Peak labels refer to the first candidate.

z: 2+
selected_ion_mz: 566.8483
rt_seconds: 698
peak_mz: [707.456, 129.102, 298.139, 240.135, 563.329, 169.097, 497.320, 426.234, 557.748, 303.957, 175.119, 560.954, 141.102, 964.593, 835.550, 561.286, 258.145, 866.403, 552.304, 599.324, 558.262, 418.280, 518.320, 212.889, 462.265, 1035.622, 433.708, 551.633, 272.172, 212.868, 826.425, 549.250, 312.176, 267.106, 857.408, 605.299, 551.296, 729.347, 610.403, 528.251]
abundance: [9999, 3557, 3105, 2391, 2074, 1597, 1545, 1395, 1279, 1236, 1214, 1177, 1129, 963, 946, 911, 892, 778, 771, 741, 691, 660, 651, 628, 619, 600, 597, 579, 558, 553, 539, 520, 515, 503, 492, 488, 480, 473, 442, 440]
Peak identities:
175.119	y1
272.172	y2
497.320	y4
610.403	y5
707.456	y6
835.550	y7
418.280	y7++
964.593	y8
1035.622	y9
518.320	y9++
169.097	b2
298.139	b3
426.234	b4
141.102	a2
240.135	int(EK-H2O)
258.145	int(EK)
Peptide matches:
#1 PAEKPLPKPR - almost certain, 99%
Calculated mass: 1131.6764 Da
Mass error: +5.0 ppm
Intensity explained: 58%
Backbone bonds with an ion: 8 of 9
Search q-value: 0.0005
Source protein: Hepatoma-derived growth factor-related protein 2 (HDGFL2, Q7Z4V5)
Species: Homo sapiens
Observed mass: 1131.682 Da
Order taken from the database: P7-K8

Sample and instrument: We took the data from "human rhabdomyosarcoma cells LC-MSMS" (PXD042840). The biological source of the sample is Homo sapiens. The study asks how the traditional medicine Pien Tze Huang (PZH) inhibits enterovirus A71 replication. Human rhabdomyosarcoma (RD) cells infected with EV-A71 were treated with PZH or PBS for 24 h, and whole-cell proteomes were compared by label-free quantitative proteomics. Experimental condition: run type: blank. Protease for the digest: trypsin. Instrument: Q Exactive HF (fragmentation by HCD).